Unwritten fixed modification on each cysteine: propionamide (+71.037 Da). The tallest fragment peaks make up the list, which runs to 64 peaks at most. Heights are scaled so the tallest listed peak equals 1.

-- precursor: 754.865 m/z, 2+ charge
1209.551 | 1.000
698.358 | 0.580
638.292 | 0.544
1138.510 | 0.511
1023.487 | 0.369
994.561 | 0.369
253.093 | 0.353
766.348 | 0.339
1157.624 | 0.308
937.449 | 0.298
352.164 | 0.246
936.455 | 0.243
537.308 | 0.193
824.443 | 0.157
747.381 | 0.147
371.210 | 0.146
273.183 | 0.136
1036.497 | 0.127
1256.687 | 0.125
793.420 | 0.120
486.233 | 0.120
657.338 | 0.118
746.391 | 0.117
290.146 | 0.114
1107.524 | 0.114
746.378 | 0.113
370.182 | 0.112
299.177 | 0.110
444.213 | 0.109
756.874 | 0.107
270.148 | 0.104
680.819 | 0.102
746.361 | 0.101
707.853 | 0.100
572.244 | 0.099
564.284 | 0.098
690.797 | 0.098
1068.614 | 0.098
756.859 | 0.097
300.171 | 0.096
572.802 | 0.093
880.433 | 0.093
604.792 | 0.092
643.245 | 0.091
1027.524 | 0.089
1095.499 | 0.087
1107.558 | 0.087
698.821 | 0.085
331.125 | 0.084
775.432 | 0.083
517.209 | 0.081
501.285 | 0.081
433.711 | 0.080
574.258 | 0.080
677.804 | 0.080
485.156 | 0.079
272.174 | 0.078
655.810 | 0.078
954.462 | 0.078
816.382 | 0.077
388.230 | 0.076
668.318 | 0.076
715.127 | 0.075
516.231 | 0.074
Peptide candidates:
  LWADSGIQNAYDR (very high)
Theoretical neutral mass: 1507.7056 Da
From protein: Guanine nucleotide-binding protein subunit alpha-13 (GNA13, Q14344)
Organism: Homo sapiens
Peptide ends: one end was not made by the enzyme
Peak identities: 290.146: y(2); 638.292: y(5); 766.348: y(6); 936.455: y(8); 1023.487: y(9); 1138.510: y(10); 1209.551: y(11); 300.171: b(2); 371.210: b(3); 486.233: b(4); 272.174: a(2); 331.125: internal ADSG

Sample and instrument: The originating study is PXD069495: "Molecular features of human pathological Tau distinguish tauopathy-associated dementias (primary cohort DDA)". Material from Homo sapiens was analysed. Digestion enzyme: trypsin. Data acquired on timsTOF Pro.